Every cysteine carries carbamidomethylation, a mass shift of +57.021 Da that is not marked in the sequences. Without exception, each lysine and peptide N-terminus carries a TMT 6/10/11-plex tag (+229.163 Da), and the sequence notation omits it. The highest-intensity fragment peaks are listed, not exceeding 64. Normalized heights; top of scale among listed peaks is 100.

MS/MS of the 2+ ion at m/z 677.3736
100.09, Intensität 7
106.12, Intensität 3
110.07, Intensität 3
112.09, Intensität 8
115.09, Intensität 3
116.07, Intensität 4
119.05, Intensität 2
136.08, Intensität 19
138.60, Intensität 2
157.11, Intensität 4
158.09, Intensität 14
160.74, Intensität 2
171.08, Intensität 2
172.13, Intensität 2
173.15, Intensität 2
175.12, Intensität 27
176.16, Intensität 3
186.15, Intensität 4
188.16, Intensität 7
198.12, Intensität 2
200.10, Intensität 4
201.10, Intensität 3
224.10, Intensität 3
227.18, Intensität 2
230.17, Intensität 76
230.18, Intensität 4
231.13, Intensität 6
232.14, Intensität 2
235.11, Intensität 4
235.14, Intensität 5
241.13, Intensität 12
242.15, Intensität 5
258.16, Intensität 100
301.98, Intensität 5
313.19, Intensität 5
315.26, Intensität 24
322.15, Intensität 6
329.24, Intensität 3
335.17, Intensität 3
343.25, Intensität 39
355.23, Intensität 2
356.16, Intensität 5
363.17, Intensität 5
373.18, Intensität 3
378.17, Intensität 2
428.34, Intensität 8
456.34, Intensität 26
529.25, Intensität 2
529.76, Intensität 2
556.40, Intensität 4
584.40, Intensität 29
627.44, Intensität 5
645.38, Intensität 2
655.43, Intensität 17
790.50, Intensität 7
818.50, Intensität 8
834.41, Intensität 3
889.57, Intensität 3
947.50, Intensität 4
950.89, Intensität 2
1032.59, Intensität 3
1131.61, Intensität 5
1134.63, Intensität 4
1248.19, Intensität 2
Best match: LIQAYVDM(ox)R
Est. probability: 99%
Theoretical neutral mass: 1352.7325 Da
Share of listed intensity explained: 76%
Bonds covered: 7 of 8
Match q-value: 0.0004
Source protein: DNA replication licensing factor MCM4 (dpa, Q26454)
Location: 712-720
Observed mass: 1352.733 Da
Residues the ladder does not order: V6-D7
Peak assignments:
100.09, Intensität 7 [?]
106.12, Intensität 3 [?]
110.07, Intensität 3 [?]
112.09, Intensität 8 [imm. R-NH3]
115.09, Intensität 3 [?]
116.07, Intensität 4 [?]
119.05, Intensität 2 [?]
136.08, Intensität 19 [imm. Y]
138.60, Intensität 2 [?]
157.11, Intensität 4 [y1-H2O]
158.09, Intensität 14 [y1-NH3]
160.74, Intensität 2 [?]
171.08, Intensität 2 [?]
172.13, Intensität 2 [?]
173.15, Intensität 2 [?]
175.12, Intensität 27 [y1]
176.16, Intensität 3 [?]
186.15, Intensität 4 [?]
188.16, Intensität 7 [?]
198.12, Intensität 2 [?]
200.10, Intensität 4 [?]
201.10, Intensität 3 [?]
224.10, Intensität 3 [?]
227.18, Intensität 2 [?]
230.17, Intensität 76 [whole tag]
230.18, Intensität 4 [?]
231.13, Intensität 6 [?]
232.14, Intensität 2 [?]
235.11, Intensität 4 [?]
235.14, Intensität 5 [?]
241.13, Intensität 12 [?]
242.15, Intensität 5 [?]
258.16, Intensität 100 [y2-CH4SO]
301.98, Intensität 5 [?]
313.19, Intensität 5 [internal-IQA]
315.26, Intensität 24 [a1]
322.15, Intensität 6 [y2]
329.24, Intensität 3 [?]
335.17, Intensität 3 [?]
343.25, Intensität 39 [b1]
355.23, Intensität 2 [?]
356.16, Intensität 5 [?]
363.17, Intensität 5 [internal-QAY]
373.18, Intensität 3 [y3-CH4SO]
378.17, Intensität 2 [internal-YVD]
428.34, Intensität 8 [a2]
456.34, Intensität 26 [b2]
529.25, Intensität 2 [?]
529.76, Intensität 2 [?]
556.40, Intensität 4 [a3]
584.40, Intensität 29 [b3]
627.44, Intensität 5 [a4]
645.38, Intensität 2 [parent-CH4SO^2+]
655.43, Intensität 17 [b4]
790.50, Intensität 7 [a5]
818.50, Intensität 8 [b5]
834.41, Intensität 3 [y7-CH4SO]
889.57, Intensität 3 [?]
947.50, Intensität 4 [y8-CH4SO]
950.89, Intensität 2 [?]
1032.59, Intensität 3 [b7]
1131.61, Intensität 5 [?]
1134.63, Intensität 4 [?]
1248.19, Intensität 2 [?]

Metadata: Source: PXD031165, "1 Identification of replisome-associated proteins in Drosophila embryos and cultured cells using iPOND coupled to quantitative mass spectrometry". Organism of origin: Drosophila melanogaster. Recorded for this sample: material: whole embryos; time: 3-5 h after egg laying (post-MZT); extract: iPOND streptavidin pull-down of EdU-labelled nascent chromatin; multiplexed conditions: EdU pulse and thymidine chase replicates. The digestion used trypsin. Fragmentation by HCD.